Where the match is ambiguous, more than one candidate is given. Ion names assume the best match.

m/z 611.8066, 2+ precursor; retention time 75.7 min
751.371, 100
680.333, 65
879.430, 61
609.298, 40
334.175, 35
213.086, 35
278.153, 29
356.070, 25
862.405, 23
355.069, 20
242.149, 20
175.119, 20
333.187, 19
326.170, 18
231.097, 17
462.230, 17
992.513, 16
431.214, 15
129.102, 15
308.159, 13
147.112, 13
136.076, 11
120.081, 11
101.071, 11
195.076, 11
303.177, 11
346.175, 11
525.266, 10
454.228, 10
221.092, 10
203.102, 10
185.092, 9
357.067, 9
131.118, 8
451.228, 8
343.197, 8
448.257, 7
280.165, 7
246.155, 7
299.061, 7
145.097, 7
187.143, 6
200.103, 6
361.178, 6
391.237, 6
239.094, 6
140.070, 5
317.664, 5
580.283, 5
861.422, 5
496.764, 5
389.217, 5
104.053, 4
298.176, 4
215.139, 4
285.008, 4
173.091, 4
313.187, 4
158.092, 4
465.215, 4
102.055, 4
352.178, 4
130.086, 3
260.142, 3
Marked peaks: {"101.071": "immonium Q", "102.055": "a1+", "120.081": "immonium F", "158.092": "y1-NH3+", "175.119": "y1+", "187.143": "int(TI-CO)", "200.103": "int(QA)", "203.102": "a2+", "213.086": "b2-H2O+", "215.139": "int(TI)", "231.097": "b2+", "242.149": "int(IQ)", "246.155": "y2+", "313.187": "int(IQA)", "326.170": "b3-H2O+", "333.187": "y3+", "343.197": "int(TIQ)", "431.214": "y8-H2O++", "454.228": "b4-H2O+", "462.230": "y4+", "496.764": "y9++", "525.266": "b5-H2O+", "609.298": "y5+", "680.333": "y6+", "751.371": "y7+", "861.422": "y8-H2O+", "862.405": "y8-NH3+", "879.430": "y8+", "992.513": "y9+"}
Candidates: {"ETIQAAFESAR": "confident, 99%"}
Modified residues: none | Chemical formula: C52H83N15O19 | Calculated monoisotopic mass: 1221.5990 Da | Precursor mass error: -0.3 ppm | Share of listed intensity explained: 63% | Bonds covered: 9 of 10 | Protein: Dynein axonemal heavy chain 6 (DNAH6, Q9C0G6) | Organism: Homo sapiens

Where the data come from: Species: Homo sapiens. Sample details: material: ejaculated spermatozoa. enzyme=trypsin. Fragmentation was done with HCD.